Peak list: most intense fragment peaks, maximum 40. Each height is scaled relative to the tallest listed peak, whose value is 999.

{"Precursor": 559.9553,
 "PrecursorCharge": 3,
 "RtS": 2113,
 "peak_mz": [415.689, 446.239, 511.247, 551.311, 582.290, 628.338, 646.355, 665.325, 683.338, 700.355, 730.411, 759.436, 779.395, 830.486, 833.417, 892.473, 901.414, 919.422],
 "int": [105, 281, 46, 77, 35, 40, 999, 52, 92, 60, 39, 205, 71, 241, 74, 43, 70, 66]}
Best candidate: EAVQTATM(+15.99)ALSLAEAR (confidence 90%)
Molecular formula: C69H120N20O26S
Backbone bonds with an ion: 4 of 15
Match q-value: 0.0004
Annotated peaks:
646.355 → y6
446.239 → y4
830.486 → y8
759.436 → y7
683.338 → b7-H2O
901.414 → b9-H2O
919.422 → b9
628.338 → y6-H2O
582.290 → b6-H2O

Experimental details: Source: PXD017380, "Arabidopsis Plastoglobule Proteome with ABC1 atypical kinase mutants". Species: Arabidopsis thaliana. Conditions of this sample: strain: Col-0; time: 2.5 weeks growth; medium: soil, 16 hour photoperiod. Digestion was done with trypsin. For these measurements the instrument was Q Exactive.